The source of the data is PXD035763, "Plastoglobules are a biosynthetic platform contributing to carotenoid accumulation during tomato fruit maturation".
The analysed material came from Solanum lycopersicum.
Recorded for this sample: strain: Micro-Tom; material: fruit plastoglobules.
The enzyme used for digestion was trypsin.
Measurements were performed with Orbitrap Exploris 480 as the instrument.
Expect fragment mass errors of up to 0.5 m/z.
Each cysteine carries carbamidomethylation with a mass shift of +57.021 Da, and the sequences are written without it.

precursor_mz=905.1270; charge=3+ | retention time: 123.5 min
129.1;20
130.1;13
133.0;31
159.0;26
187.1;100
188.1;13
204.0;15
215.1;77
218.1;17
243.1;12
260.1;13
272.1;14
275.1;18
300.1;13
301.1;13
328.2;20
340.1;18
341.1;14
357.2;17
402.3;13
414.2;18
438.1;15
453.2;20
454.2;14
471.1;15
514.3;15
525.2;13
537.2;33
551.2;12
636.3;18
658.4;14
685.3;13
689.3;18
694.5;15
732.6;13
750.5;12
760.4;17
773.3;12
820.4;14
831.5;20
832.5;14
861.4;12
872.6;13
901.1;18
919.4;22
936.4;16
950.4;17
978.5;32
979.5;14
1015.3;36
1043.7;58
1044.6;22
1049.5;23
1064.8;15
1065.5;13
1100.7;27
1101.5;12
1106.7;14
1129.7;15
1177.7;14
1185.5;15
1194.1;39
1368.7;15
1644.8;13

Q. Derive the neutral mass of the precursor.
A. 2712.359 Da, from (m/z − 1.00728) × 3.

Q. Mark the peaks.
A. 218.1 [y2 +AK] | 402.3 [y4 +AI] | 689.3 [y7 +GTE] | 760.4 [y8 +A] | 831.5 [y9 +A] | 978.5 [y10 +F] | 1106.7 [y11 +K] | 1368.7 [y13 +FD] | 1644.8 [y15 +FE] | 872.6 [y16 2+ +V] | 901.1 [y17 2+ +G] | 1015.3 [y19 2+ +PM] | 1043.7 [y20 2+ +G] | 1100.7 [y21 2+ +N] | 215.1 [b2 +TI] | 328.2 [b3 +I] | 514.3 [b4 +W] | 685.3 [b6 +NG] | 129.1 [y1-H2O] | 187.1 [a2] | 300.1 [a3] | 159.0 [immonium W] | 979.5 [y10 isotope]

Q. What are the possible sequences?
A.
1. TIIWNGPMGVFEFDKFAAGTEAIAK 99%

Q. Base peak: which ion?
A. What appears at m/z 187.1 is a2, namely the first 2 residues (TI), charge 1+, minus CO.

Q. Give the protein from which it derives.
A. Phosphoglycerate kinase (A0A3Q7HGJ9), residues 799 to 823.

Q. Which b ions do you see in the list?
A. b2, b3, b4 and b6.